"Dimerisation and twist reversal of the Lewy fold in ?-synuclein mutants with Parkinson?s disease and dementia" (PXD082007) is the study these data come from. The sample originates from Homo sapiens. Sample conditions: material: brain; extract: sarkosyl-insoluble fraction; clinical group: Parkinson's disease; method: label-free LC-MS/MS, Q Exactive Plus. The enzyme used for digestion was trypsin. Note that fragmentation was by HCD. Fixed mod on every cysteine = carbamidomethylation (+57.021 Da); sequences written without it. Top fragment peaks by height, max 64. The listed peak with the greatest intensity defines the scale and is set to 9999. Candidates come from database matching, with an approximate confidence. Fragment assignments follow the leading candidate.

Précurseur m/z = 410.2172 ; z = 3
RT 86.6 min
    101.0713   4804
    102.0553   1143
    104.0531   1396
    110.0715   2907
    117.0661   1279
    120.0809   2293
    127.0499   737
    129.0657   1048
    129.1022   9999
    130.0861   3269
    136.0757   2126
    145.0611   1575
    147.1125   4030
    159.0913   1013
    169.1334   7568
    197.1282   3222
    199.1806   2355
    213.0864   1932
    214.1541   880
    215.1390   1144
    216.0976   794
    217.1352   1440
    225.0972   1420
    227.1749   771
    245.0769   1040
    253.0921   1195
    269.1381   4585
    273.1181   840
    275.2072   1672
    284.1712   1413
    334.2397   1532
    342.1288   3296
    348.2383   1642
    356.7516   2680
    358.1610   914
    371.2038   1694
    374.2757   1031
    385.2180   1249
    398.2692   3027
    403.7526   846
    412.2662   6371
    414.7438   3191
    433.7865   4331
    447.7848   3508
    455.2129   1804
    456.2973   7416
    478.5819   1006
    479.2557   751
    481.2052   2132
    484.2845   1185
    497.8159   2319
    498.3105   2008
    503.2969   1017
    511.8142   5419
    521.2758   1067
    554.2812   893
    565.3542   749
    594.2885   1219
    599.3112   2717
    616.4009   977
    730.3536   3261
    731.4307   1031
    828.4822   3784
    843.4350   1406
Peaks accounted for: Q immonium 101.0713 | M immonium 104.0531 | H immonium 110.0715 | a2 117.0661 | b2-H2O 127.0499 | y1-H2O 129.1022 | y1-NH3 130.0861 | b2 145.0611 | y1 147.1125 | b3 273.1181 | y2 284.1712 | y3 371.2038 | y4 484.2845 | y5 599.3112 | y6 730.3536 | y7 843.4350
Best match: GSQILMDLSHK
Conf.: confident
Mods: none
Theoretical neutral mass: 1227.6282 Da
Precursor error: +1.3 ppm
Bonds covered: 9 of 10
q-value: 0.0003
Source protein: E3 ubiquitin-protein ligase NEURL1 (NEURL1, O76050)
Location: 71-81
Organism: Homo sapiens